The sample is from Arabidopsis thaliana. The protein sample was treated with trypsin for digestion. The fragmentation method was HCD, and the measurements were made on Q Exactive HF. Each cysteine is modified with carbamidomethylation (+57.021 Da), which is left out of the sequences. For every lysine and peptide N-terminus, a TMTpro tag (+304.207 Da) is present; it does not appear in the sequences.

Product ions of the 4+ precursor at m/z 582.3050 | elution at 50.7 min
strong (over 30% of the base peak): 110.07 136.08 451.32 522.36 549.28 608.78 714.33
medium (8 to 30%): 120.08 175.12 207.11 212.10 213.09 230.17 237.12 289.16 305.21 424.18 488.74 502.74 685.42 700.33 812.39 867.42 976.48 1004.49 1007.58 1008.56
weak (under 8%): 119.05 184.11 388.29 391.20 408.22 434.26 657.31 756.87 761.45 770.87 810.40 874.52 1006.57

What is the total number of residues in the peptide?
Its length is 16 residues.

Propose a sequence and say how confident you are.
EDFGGGHPDPNLTYAK
Probability: 99%
Competing matches: none found

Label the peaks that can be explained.
110.07 imm(H) | 120.08 imm(F) | 136.08 imm(Y) | 184.11 int PN-CO | 212.10 int PN | 213.09 int PD | 305.21 whole tag | 424.18 int PDPN | 434.26 b1 | 451.32 y1 | 502.74 b7^2+ | 522.36 y2 | 549.28 b2 | 608.78 b9^2+ | 657.31 b10^2+ | 685.42 y3 | 714.33 b11^2+ | 770.87 b12^2+ | 810.40 b5 | 812.39 b13-H2O^2+ | 867.42 b6

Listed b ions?
b1, b2, b5, b6, b7, b9, b10, b11 and b12.

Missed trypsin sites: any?
No missed sites.

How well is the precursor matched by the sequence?
The error is +1.0 ppm relative to the theoretical m/z of 582.3044.

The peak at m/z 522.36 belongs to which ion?
What appears at m/z 522.36 is y2, namely the last 2 residues (AK), charge 1+.